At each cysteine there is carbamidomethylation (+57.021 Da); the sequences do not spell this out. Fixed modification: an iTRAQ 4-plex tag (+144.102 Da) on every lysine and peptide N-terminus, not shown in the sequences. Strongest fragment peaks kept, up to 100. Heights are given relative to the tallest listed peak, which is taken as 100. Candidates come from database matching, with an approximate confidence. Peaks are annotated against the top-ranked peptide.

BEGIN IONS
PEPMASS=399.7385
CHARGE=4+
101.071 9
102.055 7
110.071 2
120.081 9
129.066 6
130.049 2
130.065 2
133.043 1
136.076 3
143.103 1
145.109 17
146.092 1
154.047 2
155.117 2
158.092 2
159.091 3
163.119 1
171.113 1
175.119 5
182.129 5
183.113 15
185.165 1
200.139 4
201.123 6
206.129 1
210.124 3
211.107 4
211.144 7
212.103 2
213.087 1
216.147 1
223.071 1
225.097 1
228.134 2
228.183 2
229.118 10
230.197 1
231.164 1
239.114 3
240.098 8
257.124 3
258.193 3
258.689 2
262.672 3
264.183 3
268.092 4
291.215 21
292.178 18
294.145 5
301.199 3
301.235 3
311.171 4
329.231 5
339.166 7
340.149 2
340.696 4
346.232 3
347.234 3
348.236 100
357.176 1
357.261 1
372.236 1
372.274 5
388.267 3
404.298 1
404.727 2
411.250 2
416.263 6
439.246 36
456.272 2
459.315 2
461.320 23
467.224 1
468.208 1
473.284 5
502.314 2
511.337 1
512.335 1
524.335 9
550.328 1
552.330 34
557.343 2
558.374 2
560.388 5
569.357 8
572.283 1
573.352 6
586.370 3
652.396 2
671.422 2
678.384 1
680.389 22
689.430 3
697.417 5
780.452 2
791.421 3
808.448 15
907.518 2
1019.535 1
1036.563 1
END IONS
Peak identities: 291.215 = y1; 348.236 = y2; 461.320 = y3; 231.164 = y3++; 560.388 = y4; 689.430 = y5; 292.178 = b1; 439.246 = b2; 552.330 = b3; 680.389 = b4; 808.448 = b5; 907.518 = b6; 1036.563 = b7; 671.422 = y5-H2O; 791.421 = b5-NH3; 1019.535 = b7-NH3; 264.183 = a1; 411.250 = a2; 524.335 = a3; 652.396 = a4; 780.452 = a5; 171.113 = internal-LG; 200.139 = internal-QV-CO; 201.123 = internal-VE-CO; 211.107 = internal-VE-H2O; 228.134 = internal-QV; 229.118 = internal-VE; 257.124 = internal-QQ; 339.166 = internal-QVE-H2O; 357.176 = internal-QVE; 101.071 = imm(Q); 102.055 = imm(E); 120.081 = imm(F); 145.109 = intact tag
Hits:
* FFIQQVEVLGK - 99%
Elemental formula: C71[13C]6H122N16[15N]2O18
Monoisotopic mass: 1594.9326 Da
Precursor error: -4.9 ppm
Intensity explained: 67%
Bonds covered: 10 of 10
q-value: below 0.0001
From protein: Zona pellucida-binding protein 1 (Zpbp, Q62522)
Residues: 268-278
Observed mass: 1594.925 Da
Order not shown by the fragments: none

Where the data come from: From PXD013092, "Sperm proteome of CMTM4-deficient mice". Sample source (organism): Mus musculus. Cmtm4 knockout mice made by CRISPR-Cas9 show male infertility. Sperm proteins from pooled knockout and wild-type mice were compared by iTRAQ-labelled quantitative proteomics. Recorded for this sample: material: sperm; itraq mix: Cmtm4 knockout and wild type. The protein sample was treated with trypsin for digestion. Spectrometer: Q Exactive.